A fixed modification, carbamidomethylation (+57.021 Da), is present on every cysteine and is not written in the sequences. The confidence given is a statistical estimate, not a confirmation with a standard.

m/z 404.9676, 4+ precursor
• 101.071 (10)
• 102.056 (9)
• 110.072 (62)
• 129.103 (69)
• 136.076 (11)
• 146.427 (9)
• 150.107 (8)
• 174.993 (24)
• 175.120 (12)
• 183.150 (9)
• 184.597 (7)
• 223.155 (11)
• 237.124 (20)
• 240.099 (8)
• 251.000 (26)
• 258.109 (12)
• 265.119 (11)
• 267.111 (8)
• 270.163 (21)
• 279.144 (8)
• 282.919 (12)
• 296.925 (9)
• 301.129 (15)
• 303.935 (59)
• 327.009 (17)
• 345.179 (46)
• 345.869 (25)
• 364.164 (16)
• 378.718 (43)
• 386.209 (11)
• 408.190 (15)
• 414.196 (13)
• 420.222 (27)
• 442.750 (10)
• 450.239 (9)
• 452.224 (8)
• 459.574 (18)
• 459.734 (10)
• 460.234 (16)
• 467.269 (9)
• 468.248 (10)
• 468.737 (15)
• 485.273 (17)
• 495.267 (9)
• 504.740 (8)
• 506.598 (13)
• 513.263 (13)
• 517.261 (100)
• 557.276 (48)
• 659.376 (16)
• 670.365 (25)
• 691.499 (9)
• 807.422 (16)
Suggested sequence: VKEQVPEHLHGSTR, probability 99%
Theoretical neutral mass: 1615.8431 Da
Explained intensity: 46%
Bond coverage: 9 of 13
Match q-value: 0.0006
Neutral mass: 1615.841 Da
Residues the ladder does not order: K2-Q4, G11-T13
Peak labels:
imm Q 101.071
imm E 102.056
imm H 110.072
y1+ 175.120
int EQ-H2O 240.099
int EQ 258.109
int EH 267.111
y5++ 279.144
y9+++ 345.179
int PEH 364.164
y4+ 420.222
y8-H2O++ 459.734
b4-H2O+ 467.269
b4-NH3+ 468.248
y8++ 468.737
b4+ 485.273
y13+++ 506.598
y9++ 517.261
y5+ 557.276
y6+ 670.365
y7+ 807.422

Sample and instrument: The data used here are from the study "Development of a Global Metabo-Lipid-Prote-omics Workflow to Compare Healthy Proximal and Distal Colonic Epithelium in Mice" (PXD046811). The specimen is from Mus musculus. Experimental condition: genotype: wild type; health: healthy. Cleaved with trypsin. Tandem mass spectra were obtained on Q Exactive HF-X by means of HCD fragmentation.